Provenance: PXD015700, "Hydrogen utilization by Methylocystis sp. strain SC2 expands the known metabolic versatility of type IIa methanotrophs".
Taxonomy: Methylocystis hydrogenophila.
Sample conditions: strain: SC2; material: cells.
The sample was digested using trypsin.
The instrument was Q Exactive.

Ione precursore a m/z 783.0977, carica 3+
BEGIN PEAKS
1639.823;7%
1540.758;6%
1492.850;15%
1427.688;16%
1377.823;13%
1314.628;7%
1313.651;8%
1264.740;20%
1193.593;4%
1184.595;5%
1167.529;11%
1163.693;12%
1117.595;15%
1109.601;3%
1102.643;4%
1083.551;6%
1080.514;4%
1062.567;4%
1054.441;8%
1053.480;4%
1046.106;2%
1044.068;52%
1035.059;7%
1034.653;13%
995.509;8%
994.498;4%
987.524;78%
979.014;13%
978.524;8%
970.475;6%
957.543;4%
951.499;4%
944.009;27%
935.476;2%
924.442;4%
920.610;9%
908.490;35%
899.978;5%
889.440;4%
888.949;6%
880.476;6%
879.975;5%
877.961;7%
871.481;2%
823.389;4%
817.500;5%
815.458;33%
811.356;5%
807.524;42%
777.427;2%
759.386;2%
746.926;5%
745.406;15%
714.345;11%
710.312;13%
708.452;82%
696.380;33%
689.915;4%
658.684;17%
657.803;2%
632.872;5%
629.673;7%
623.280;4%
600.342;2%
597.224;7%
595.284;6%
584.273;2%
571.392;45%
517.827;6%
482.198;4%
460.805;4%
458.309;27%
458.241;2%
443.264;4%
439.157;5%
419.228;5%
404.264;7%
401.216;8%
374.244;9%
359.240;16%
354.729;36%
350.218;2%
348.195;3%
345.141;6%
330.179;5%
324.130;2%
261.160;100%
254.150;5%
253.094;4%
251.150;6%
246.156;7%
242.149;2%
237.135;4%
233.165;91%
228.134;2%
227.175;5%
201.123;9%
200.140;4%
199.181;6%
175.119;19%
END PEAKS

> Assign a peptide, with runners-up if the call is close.
IFISAGEHDLTENIVHLVLAR
Confidence in the match: 99%

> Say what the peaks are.
175.119: y1+, 200.140: int. NI-CO, 201.123: int. IS, 228.134: int. NI, 233.165: a2+, 237.135: int. VH, 246.156: y2+, 251.150: int. HL, 253.094: int. HD, 261.160: b2+, 324.130: int. GEH, 345.141: int. TEN, 350.218: int. IVH, 354.729: y6++, 359.240: y3+, 374.244: b3+, 404.264: y7++, 419.228: int. FISA, 439.157: int. GEHD, 443.264: b4-H2O+, 458.309: y4+, 460.805: y8++, 517.827: y9++, 571.392: y5+, 632.872: y11++, 658.684: y18+++, 696.380: y19+++, 708.452: y6+, 714.345: b13++, 745.406: y20+++, 746.926: y13++, 777.427: parent-NH3+++, 807.524: y7+, 815.458: y14++, 879.975: y15++, 880.476: y15++ 13C, 888.949: b16++, 899.978: y16-NH3++, 908.490: y16++, 920.610: y8+, 944.009: y17++, 978.524: y18-H2O++, 979.014: y18-NH3++, 987.524: y18++, 1034.653: y9+, 1035.059: y19-H2O++, 1044.068: y19++, 1083.551: b10+, 1117.595: y20++, 1163.693: y10+, 1184.595: b11+, 1264.740: y11+, 1377.823: y12+, 1427.688: b13+, 1492.850: y13+, 1540.758: b14+, 1639.823: b15+